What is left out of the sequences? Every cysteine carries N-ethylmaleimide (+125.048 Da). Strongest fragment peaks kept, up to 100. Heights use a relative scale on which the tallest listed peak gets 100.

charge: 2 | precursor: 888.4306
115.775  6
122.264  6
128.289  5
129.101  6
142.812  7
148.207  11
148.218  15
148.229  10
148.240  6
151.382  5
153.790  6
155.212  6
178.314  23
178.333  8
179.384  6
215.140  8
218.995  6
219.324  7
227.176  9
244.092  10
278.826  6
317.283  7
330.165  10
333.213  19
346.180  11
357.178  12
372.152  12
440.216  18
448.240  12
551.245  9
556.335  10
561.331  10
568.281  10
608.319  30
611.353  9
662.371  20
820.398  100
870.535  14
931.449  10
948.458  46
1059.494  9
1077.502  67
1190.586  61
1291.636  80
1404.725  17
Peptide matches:
  GANELTLEQPDYVNGR, probability 99%
Elemental formula: C75H118N22O28
Calculated monoisotopic mass: 1774.8486 Da
Error: -1.1 ppm
Matched intensity: 60%
Bond coverage: 7 of 15
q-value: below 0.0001
Measured neutral mass: 1774.847 Da
Residues the ladder does not order: G1-E4, P10-D11, Y12-R16
Identified fragments: int(LT) (215.140); int(NE) (244.092); int(NEL) (357.178); b4 (372.152); b6-18 (568.281); y5 (608.319); y7 (820.398); y8 (948.458); y9-18 (1059.494); y9 (1077.502); y10 (1190.586); y11 (1291.636); y12 (1404.725)

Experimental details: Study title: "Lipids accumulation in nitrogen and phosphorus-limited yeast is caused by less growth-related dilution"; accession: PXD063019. Species listed for the study: Yarrowia lipolytica and Rhodotorula toruloides. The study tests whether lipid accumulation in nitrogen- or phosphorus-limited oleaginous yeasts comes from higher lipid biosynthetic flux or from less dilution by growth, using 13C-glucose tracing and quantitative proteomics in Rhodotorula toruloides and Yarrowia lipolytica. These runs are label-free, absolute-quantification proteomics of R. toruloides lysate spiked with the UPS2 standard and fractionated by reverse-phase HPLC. Experimental condition: strain: IFO0880; material: cells; method: label-free data-dependent acquisition, Orbitrap Fusion Lumos. Digestion was done with trypsin. Fragmentation technique: HCD.